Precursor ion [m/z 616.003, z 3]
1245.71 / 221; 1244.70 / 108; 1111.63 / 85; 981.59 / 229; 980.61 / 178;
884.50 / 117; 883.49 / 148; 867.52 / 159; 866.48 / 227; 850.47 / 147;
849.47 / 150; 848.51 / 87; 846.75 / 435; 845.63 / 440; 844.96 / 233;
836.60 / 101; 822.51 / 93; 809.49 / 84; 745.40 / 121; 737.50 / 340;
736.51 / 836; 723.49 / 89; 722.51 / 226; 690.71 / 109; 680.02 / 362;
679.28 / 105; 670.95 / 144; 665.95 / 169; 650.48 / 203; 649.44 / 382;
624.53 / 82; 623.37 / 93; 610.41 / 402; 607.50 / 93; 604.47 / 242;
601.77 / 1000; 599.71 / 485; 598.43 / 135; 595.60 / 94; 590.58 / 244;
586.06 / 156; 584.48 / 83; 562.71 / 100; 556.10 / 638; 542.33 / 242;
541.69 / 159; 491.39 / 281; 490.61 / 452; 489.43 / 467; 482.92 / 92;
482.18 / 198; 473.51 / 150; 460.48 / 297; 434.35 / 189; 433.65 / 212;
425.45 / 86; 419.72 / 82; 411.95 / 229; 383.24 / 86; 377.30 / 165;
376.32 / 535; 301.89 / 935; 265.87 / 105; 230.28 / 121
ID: [TMT6plex]-RTDYTPFSC[Carbamidomethyl]LK[TMT6plex]
Est. probability: 99%
Next best: none in contention
Modified residues: a TMT 6/10/11-plex tag on the N-terminus, carbamidomethylation on C9 and a TMT 6/10/11-plex tag on K11; Elemental formula: C77[13C]8H134N18[15N]2O23S; Calculated mass: 1844.9861 Da; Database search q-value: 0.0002; Protein's organism: Homo sapiens; Precursor neutral mass: 1844.987 Da
Peak annotations:
376.32 → y1
489.43 → y2
649.44 → y3
736.51 → y4
883.49 → y5
980.61 → y6
1244.70 → y8
301.89 → b3^2
383.24 → b4^2
866.48 → b5
556.10 → b7^2
599.71 → b8^2
679.28 → b9^2
848.51 → b5-H2O
473.51 → b6-H2O^2
590.58 → b8-H2O^2
610.41 → p-H2O^3
377.30 → y1 M+1
650.48 → y3 M+1
737.50 → y4 M+1
867.52 → b5 M+1

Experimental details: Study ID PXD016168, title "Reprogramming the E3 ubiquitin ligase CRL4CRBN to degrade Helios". In terms of species, the sample is from Homo sapiens. Recorded for this sample: run type: fraction series; strain: Jurkat; material: cells; health: T-cell acute lymphoblastic leukemia cell line; time: 4 hours; tmt channels: vehicle (DMSO) x3, ALV1 1 µM, ALV2 1 µM; fraction: 22. Proteolytic enzyme: trypsin. Note that the data were acquired on Orbitrap Fusion Lumos with CID fragmentation. MS2 resolution: low (0.5 m/z tolerance).